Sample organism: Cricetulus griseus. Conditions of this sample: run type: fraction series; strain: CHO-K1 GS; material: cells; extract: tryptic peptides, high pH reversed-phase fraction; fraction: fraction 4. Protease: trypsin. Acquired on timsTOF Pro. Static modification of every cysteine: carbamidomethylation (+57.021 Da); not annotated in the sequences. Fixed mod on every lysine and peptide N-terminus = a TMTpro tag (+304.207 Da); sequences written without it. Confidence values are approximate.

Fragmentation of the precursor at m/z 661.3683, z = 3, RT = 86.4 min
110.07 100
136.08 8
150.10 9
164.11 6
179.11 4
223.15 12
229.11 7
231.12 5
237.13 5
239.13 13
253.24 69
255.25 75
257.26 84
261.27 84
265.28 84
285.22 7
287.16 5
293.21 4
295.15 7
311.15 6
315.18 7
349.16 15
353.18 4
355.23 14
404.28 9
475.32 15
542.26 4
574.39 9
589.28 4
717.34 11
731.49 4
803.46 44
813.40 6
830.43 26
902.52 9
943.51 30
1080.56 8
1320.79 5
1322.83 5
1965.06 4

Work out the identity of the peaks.
589.28  y4
717.34  y5 +Q
830.43  y6 +L
943.51  y7 +L
1080.56  y8 +H
404.28  b1 +V
475.32  b2 +A
574.39  b3 +V
803.46  b5 +ND
902.52  b6 +V
813.40  y6-NH3
355.23  internal LLQ
110.07  immonium H
136.08  immonium Y

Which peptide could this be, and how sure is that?
1. VAVNDVHLLQYNHR 99%

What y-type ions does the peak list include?
y4, y5, y6, y7 and y8.

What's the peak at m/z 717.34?
The peak at m/z 717.34 is y5: the last 5 residues (QYNHR), charge 1+.